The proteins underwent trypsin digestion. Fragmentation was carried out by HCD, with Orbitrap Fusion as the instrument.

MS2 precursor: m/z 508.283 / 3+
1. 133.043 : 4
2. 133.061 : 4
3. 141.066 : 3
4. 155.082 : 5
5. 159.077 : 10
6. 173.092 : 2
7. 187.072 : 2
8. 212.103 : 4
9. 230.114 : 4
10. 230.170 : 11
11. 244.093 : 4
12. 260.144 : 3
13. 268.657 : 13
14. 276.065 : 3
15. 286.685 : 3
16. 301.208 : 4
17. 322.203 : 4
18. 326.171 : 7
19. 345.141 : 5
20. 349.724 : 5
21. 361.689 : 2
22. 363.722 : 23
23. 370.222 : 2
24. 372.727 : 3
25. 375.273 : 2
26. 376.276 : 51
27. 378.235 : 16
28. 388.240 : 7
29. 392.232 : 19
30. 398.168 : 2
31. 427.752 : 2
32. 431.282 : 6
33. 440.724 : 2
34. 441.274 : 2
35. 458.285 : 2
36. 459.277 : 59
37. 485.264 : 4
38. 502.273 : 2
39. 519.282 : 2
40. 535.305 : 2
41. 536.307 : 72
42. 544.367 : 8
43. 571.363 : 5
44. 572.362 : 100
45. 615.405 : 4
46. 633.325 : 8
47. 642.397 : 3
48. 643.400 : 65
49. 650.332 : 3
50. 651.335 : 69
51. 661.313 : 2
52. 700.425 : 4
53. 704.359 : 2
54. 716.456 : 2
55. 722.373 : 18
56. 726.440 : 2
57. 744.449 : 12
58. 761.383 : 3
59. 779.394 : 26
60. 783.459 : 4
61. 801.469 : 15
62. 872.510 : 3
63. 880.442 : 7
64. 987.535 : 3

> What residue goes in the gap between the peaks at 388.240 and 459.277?
The distance between the peaks is 71.037, which fits the residue mass of alanine (A), 71.037.

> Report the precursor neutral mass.
1521.827 Da, obtained as 3 × (m/z − 1.00728).

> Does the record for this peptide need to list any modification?
Yes. What should be reported: a TMT 6/10/11-plex tag on the N-terminus, carbamidomethylation on C10 and a TMT 6/10/11-plex tag on K11.

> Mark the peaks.
| m/z | ion |
|---|---|
| 376.28 | y1 |
| 536.31 | y2 |
| 268.66 | y2^2 |
| 651.34 | y3 |
| 326.17 | y3^2 |
| 722.37 | y4 |
| 361.69 | y4^2 |
| 779.39 | y5 |
| 880.44 | y6 |
| 440.72 | y6^2 |
| 301.21 | b1 |
| 388.24 | b2 |
| 459.28 | b3 |
| 572.36 | b4 |
| 643.40 | b5 |
| 744.45 | b6 |
| 801.47 | b7 |
| 872.51 | b8 |
| 987.54 | b9 |
| 519.28 | y2-NH3 |
| 260.14 | y2-NH3^2 |
| 633.33 | y3-H2O |
| 704.36 | y4-H2O |
| 761.38 | y5-H2O |
| 726.44 | b6-H2O |
| 783.46 | b7-H2O |
| 431.28 | a3 |
| 544.37 | a4 |
| 615.41 | a5 |
| 716.46 | a6 |
| 141.07 | internal SA-H2O |
| 155.08 | internal AT-H2O |
| 159.08 | internal SA |
| 173.09 | internal AT |
| 187.07 | internal AD |
| 212.10 | internal ATG-H2O |
| 230.11 | internal ATG |
| 244.09 | internal GAD |
| 276.07 | internal DC[Carbamidomethyl] |
| 345.14 | internal TGAD |
| 133.04 | imm C(cam) |
| 230.17 | whole tag |

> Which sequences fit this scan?
1. [TMT6plex]-ASALATGADC[Carbamidomethyl]K[TMT6plex] - 0.99

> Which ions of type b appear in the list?
b1, b2, b3, b4, b5, b6, b7, b8 and b9.